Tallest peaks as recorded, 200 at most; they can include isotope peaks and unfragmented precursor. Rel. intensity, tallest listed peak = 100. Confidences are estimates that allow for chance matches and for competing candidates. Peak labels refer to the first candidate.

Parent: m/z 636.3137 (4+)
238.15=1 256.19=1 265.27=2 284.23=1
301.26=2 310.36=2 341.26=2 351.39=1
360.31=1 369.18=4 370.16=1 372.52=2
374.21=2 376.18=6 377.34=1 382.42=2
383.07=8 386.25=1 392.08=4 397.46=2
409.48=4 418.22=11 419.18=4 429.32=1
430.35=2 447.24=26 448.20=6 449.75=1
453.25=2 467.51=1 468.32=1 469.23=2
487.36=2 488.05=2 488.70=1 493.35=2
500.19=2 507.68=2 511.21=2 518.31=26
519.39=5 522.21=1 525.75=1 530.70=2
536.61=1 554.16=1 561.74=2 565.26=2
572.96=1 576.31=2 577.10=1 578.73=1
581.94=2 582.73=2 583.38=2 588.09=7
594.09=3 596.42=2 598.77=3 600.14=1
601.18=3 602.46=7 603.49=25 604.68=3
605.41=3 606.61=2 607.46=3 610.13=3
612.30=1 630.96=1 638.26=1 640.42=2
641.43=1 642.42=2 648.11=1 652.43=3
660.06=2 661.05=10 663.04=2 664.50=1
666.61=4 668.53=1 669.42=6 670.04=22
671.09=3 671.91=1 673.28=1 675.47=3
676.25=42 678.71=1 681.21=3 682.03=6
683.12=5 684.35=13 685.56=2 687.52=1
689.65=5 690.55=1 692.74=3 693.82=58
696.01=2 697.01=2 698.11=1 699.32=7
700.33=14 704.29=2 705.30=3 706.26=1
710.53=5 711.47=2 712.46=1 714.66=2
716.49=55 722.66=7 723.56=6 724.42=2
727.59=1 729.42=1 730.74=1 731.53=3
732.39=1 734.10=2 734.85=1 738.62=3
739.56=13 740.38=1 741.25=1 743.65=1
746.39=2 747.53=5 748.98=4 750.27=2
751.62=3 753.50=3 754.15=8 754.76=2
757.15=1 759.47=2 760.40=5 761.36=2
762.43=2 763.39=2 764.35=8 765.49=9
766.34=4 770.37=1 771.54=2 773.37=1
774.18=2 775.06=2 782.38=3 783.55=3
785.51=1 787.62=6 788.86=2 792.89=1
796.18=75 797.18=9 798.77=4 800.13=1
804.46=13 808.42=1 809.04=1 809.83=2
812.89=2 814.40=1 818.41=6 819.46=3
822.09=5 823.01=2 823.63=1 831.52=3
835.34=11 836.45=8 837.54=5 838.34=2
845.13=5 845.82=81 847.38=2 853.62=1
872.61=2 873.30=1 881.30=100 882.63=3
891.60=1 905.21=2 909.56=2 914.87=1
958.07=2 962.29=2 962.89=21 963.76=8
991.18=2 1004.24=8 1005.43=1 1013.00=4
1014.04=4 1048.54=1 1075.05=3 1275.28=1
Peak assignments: 376.18 -> y3 +KDN, 447.24 -> y4 +A, 518.31 -> y5 +A, 782.38 -> y7 +YT, 739.56 -> b12++, 796.18 -> b13++ +L, 881.30 -> b15++ +VA, 962.89 -> b16++ +Y, 1004.24 -> b17-H2O++, 661.05 -> y18-H2O+++ or y18-NH3+++, 670.04 -> b17-H2O+++ or b17-NH3+++, 765.49 -> b6 or y7-NH3, 835.34 -> b7-NH3 or y8-H2O, 845.82 -> b14++ or y15++, 377.34 -> y3 isotope, 448.20 -> y4 isotope, 519.39 -> y5 isotope
Leading candidate: DNEWGYSRRVVDLVAYTAAKDN
How sure: high
Lower-ranked matches: none
Cleavages seen: 7 of 21 | Protein: Glyceraldehyde-3-phosphate dehydrogenase 1 (tdh1, P78958) | Residues: 315-336 | Measured neutral mass: 2541.226 Da | Residues whose order the peaks leave open: D1-D12, V14-A15, K20-N22

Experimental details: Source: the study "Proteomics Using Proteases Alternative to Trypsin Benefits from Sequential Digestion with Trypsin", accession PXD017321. The sample was taken from Schizosaccharomyces pombe OY26. Recorded for this sample: strain: oy26; material: whole cell lysate; extract: in-gel digest with AspN. The digest was prepared with Asp-N. Instrument: LTQ Orbitrap Elite (fragmentation by CID). The fragment scans are low resolution (about ±0.5 m/z).